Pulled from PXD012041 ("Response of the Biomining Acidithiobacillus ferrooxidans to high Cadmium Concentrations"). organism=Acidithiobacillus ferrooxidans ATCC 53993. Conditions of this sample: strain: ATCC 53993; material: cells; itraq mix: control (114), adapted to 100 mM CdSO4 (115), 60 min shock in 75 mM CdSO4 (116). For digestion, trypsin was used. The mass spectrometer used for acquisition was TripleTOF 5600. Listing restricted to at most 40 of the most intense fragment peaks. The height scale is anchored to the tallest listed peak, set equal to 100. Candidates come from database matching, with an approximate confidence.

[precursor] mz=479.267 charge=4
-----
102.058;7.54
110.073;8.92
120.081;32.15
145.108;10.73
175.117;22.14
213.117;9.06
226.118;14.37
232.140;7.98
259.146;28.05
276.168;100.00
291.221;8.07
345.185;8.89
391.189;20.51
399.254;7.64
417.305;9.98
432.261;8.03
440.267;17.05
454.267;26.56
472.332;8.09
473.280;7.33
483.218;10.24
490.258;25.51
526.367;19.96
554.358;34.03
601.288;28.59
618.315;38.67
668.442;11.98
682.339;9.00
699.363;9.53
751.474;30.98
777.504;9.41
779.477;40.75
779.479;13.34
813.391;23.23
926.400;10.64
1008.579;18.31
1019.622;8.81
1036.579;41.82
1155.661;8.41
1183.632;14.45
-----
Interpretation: [+144.1021]-K[+144.1021]HPQQEFLQVDTR
Reliability: almost certain
Mods: an iTRAQ 4-plex tag on the N-terminus and an iTRAQ 4-plex tag on K1; Calculated monoisotopic mass: 1913.0363 Da; Intensity explained: 71%; Cleavages seen: 11 of 12; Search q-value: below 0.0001; Protein: ATP-dependent Clp protease ATP-binding subunit ClpX (clpX, B5EQ29); Location: 228-240; Measured neutral mass: 1913.039 Da
Matched peaks:
-----
102.058;7.54 (unknown)
110.073;8.92 (imm H)
120.081;32.15 (imm F)
145.108;10.73 (whole tag)
175.117;22.14 (y1)
213.117;9.06 (unknown)
226.118;14.37 (int. PQ)
232.140;7.98 (unknown)
259.146;28.05 (unknown)
276.168;100.00 (y2)
291.221;8.07 (unknown)
345.185;8.89 (unknown)
391.189;20.51 (y3)
399.254;7.64 (unknown)
417.305;9.98 (b1)
432.261;8.03 (unknown)
440.267;17.05 (unknown)
454.267;26.56 (b5²⁺)
472.332;8.09 (unknown)
473.280;7.33 (unknown)
483.218;10.24 (int. PQQE)
490.258;25.51 (y4)
526.367;19.96 (a2)
554.358;34.03 (b2)
601.288;28.59 (y5-NH3)
618.315;38.67 (y5)
668.442;11.98 (unknown)
682.339;9.00 (unknown)
699.363;9.53 (unknown)
751.474;30.98 (a4)
777.504;9.41 (unknown)
779.477;40.75 (b4)
779.479;13.34 (unknown)
813.391;23.23 (unknown)
926.400;10.64 (unknown)
1008.579;18.31 (a6)
1019.622;8.81 (unknown)
1036.579;41.82 (b6)
1155.661;8.41 (unknown)
1183.632;14.45 (b7)
-----